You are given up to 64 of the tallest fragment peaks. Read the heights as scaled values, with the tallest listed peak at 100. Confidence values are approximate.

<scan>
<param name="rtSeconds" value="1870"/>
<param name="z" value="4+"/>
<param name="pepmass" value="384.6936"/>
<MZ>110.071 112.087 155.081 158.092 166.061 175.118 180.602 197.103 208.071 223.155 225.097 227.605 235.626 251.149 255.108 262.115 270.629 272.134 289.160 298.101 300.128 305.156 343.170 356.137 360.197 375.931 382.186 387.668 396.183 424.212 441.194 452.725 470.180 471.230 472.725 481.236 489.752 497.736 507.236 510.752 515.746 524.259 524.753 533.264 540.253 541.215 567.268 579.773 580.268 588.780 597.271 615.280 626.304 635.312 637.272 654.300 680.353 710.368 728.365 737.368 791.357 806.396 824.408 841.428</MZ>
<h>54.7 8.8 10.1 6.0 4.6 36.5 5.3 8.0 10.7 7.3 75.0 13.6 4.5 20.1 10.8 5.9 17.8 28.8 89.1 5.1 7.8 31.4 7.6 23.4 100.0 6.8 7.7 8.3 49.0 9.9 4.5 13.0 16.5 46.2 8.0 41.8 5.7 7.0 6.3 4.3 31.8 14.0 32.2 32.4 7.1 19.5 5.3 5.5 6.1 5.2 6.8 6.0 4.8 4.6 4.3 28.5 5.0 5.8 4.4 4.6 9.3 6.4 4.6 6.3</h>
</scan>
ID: SHMNALHLGSQANR
Reliability: 99%
Protein match: Glucose-6-phosphate 1-dehydrogenase (G6PD, P11413)
Position in protein: 123-136
Measured neutral mass: 1534.745 Da
Identified fragments: {"imm(H)": 110.071, "imm(R-NH3)": 112.087, "y1-NH3+": 158.092, "y1+": 175.118, "y3++": 180.602, "a2+": 197.103, "LH-CO internal": 223.155, "b2+": 225.097, "LH internal": 251.149, "y2-NH3+": 272.134, "y2+": 289.160, "y3-NH3+": 343.170, "b3+": 356.137, "y3+": 360.197, "b7-NH3++": 387.668, "b7++": 396.183, "b8++": 452.725, "b4+": 470.180, "y4-NH3+": 471.230, "b9-NH3++": 472.725, "b9++": 481.236, "y9-NH3++": 489.752, "b10-H2O++": 515.746, "b10++": 524.753, "b5+": 541.215, "b11-H2O++": 579.773, "b11-NH3++": 580.268, "b11++": 588.780, "y6-NH3+": 615.280, "a6+": 626.304, "b6-NH3+": 637.272, "b6+": 654.300, "y7-NH3+": 728.365, "b7+": 791.357}

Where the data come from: The sample comes from Homo sapiens. Digestion was done with trypsin. Run on Q Exactive, fragmented with HCD.